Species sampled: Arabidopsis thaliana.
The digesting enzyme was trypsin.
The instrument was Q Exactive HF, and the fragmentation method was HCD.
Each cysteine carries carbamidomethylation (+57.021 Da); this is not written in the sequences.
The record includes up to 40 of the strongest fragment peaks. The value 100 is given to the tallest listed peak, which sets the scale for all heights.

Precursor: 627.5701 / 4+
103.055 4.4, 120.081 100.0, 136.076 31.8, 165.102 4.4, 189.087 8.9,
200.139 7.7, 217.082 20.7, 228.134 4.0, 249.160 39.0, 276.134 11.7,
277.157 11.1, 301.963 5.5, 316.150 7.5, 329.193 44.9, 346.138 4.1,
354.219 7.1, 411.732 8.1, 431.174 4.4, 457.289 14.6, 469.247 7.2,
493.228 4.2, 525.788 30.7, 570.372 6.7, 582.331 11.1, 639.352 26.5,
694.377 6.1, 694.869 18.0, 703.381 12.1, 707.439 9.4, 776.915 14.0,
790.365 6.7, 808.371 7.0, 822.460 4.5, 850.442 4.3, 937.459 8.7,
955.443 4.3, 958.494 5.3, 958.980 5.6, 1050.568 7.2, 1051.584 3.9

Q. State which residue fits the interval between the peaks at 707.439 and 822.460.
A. The peaks are 115.021 apart, matching aspartate (D) with residue mass 115.027.

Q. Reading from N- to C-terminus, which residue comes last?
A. That is arginine (R).

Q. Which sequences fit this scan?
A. LYSEVDTFFQNILDDHLKPGR
Probability: 0.99
Alternatives: none close

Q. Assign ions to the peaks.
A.
y3: 329.193
y3²⁺: 165.102
y4: 457.289
y5: 570.372
y6: 707.439
y6²⁺: 354.219
y7: 822.460
y7²⁺: 411.732
y8²⁺: 469.247
y9: 1050.568
y9²⁺: 525.788
y10²⁺: 582.331
y11²⁺: 639.352
y12²⁺: 703.381
y13²⁺: 776.915
y14²⁺: 850.442
y16²⁺: 958.494
b2: 277.157
b4: 493.228
b7: 808.371
b8: 955.443
y12-H2O²⁺: 694.377
y12-NH3²⁺: 694.869
b7-H2O: 790.365
a2: 249.160
int. SE-CO: 189.087
int. NI-CO: 200.139
int. SE: 217.082
int. NI: 228.134
int. FQ: 276.134
int. SEV: 316.150
int. SEVD: 431.174
imm F: 120.081
imm Y: 136.076

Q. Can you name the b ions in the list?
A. b2, b4, b7 and b8.